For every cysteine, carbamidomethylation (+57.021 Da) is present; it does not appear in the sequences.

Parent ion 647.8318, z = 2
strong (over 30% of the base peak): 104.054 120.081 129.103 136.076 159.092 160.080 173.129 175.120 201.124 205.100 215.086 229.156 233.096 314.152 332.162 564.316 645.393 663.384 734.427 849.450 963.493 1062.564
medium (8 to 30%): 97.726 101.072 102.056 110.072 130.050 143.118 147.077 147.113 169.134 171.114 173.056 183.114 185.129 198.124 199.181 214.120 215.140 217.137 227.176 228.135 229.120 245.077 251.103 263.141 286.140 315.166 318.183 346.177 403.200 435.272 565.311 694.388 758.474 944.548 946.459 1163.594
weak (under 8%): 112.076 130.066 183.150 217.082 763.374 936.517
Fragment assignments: 175.120 (y1), 435.272 (y3), 564.316 (y4), 663.384 (y5), 734.427 (y6), 849.450 (y7), 963.493 (y8), 1062.564 (y9), 233.096 (b2), 332.162 (b3), 946.459 (y8-NH3), 215.086 (b2-H2O), 314.152 (b3-H2O), 205.100 (a2), 143.118 (int(AV-CO)), 171.114 (int(AV)), 173.129 (int(TV-CO)), 183.114 (int(TV-H2O)), 201.124 (int(TV)), 214.120 (int(VN)), 229.120 (int(VE)), 286.140 (int(DAV)), 315.166 (int(TVN)), 102.056 (immonium E), 104.054 (immonium M), 120.081 (immonium F)
Best hit: MTVNDAVEFLR
Match confidence: very strong
PTMs: none | Chemical formula: C56H91N15O18S | Theoretical neutral mass: 1293.6387 Da | Precursor error: +8.0 ppm | Share of listed intensity explained: 56% | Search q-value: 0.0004 | Precursor neutral mass: 1293.649 Da | Peptide ends: one end was not made by the enzyme | Stretches of unproven order: M1-T2, F9-L10

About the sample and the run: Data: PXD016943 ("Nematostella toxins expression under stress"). Origin (species): Nematostella vectensis. Three female polyps per tube frozen in liquid nitrogen, lysed in 8 M urea/400 mM ammonium bicarbonate, centrifuged, BCA assay; 10 µg protein analysed by LC-MS/MS on Q Exactive Plus, label-free quantification, technical triplicates. The sample: material: whole polyps (3 females pooled); strain: North Carolina population; treatment: control (20 °C, normal conditions). Digestion: trypsin. The method of fragmentation was HCD.